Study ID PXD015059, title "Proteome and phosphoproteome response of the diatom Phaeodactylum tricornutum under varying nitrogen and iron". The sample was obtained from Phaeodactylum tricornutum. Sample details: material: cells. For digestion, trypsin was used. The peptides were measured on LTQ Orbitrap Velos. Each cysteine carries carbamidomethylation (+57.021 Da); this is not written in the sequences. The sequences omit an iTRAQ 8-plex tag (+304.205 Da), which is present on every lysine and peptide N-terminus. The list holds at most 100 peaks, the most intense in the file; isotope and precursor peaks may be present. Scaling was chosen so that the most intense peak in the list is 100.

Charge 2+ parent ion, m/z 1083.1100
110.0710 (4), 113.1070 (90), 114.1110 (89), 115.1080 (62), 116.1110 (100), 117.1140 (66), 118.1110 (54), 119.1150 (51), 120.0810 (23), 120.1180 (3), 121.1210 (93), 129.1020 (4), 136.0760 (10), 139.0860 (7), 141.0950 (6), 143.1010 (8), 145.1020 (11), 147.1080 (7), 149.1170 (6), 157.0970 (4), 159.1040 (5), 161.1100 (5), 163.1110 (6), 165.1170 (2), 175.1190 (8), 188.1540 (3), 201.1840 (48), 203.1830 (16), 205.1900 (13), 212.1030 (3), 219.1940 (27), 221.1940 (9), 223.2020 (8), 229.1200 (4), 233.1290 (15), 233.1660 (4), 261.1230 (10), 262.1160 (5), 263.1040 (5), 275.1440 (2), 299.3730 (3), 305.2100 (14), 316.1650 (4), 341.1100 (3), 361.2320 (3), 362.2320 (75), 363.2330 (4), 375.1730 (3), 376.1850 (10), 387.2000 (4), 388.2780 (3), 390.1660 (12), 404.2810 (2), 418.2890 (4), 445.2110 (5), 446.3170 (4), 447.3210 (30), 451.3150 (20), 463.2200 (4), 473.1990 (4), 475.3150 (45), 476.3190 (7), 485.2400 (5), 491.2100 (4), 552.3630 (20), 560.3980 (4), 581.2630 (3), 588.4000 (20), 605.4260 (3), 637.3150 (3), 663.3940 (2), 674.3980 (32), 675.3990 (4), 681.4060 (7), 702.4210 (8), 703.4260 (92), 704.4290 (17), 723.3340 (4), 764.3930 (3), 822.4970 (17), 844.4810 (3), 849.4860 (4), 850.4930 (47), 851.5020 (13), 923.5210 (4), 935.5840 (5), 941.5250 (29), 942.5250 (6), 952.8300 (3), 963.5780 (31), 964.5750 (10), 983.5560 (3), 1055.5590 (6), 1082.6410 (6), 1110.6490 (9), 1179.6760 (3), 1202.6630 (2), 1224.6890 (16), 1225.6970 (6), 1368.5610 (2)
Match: GILDFIFNPYETK 0.99
Molecular formula: C89[13C]14H157N21[15N]2O27
Theoretical neutral mass: 2164.2030 Da
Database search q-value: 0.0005
Protein: Uncharacterized protein (PTTT1_LOCUS10642, A0A8J9S170)
Residues: 66-78
Peak annotations: tag reporter = 113.1070 | tag reporter = 114.1110 | tag reporter = 115.1080 | tag reporter = 116.1110 | tag reporter = 117.1140 | tag reporter = 118.1110 | tag reporter = 119.1150 | tag reporter = 120.1180 | tag reporter = 121.1210 | immonium Y = 136.0760 | int(NP) = 212.1030 | int(PY-CO) = 233.1290 | int(PY) = 261.1230 | int(FN) = 262.1160 | int(DF) = 263.1040 | intact tag = 305.2100 | b(1)+ = 362.2320 | b(1)+ isotope = 363.2330 | int(LDF) = 376.1850 | int(PYE) = 390.1660 | a(2)+ = 447.3210 | y(1)+ = 451.3150 | b(2)+ = 475.3150 | b(2)+ isotope = 476.3190 | int(PYET) = 491.2100 | y(2)+ = 552.3630 | b(3)+ = 588.4000 | y(3)-H2O+ = 663.3940 | y(3)+ = 681.4060 | b(4)+ = 703.4260 | b(4)+ isotope = 704.4290 | a(5)+ = 822.4970 | b(5)+ = 850.4930 | b(5)+ isotope = 851.5020 | a(6)+ = 935.5840 | y(5)+ = 941.5250 | y(5)+ isotope = 942.5250 | b(6)+ = 963.5780 | b(6)+ isotope = 964.5750 | y(6)+ = 1055.5590 | b(7)+ = 1110.6490 | b(8)+ = 1224.6890 | b(8)+ isotope = 1225.6970